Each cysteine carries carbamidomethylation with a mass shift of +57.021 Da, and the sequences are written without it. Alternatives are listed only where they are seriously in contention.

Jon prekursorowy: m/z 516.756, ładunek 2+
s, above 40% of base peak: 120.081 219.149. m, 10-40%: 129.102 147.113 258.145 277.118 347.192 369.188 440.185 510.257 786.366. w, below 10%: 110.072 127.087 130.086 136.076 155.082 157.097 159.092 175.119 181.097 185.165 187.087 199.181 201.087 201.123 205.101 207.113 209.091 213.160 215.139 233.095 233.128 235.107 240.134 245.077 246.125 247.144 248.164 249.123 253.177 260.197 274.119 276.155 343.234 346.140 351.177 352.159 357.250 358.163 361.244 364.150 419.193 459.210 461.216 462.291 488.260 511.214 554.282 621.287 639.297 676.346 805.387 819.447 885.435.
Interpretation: FVFEYAEK (prob. 0.99)
PTMs: none; Elemental formula: C51H69N9O14; Theoretical neutral mass: 1031.4964 Da; Backbone bonds with an ion: 7 of 7; Residues whose order the peaks leave open: none
Ions assigned:
  147.11 y1+
  276.16 y2+
  347.19 y3+
  510.26 y4+
  639.30 y5+
  786.37 y6+
  885.44 y7+
  247.14 b2+
  129.10 y1-H2O+
  130.09 y1-NH3+
  258.15 y2-H2O+
  621.29 y5-H2O+
  219.15 a2+
  201.09 internal-AE
  207.11 internal-YA-CO
  235.11 internal-YA
  249.12 internal-FE-CO
  277.12 internal-FE
  346.14 internal-EYA-H2O
  364.15 internal-EYA
  120.08 imm(F)
  136.08 imm(Y)

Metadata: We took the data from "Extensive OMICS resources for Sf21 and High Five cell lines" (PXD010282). The study covers Spodoptera frugiperda and Trichoplusia ni. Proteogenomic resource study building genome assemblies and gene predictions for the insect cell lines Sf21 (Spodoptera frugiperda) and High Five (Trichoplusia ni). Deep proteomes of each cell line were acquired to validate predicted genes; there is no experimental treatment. Digest: trypsin. Fragment m/z values are singly charged equivalents where a charge could be assigned, and as recorded otherwise.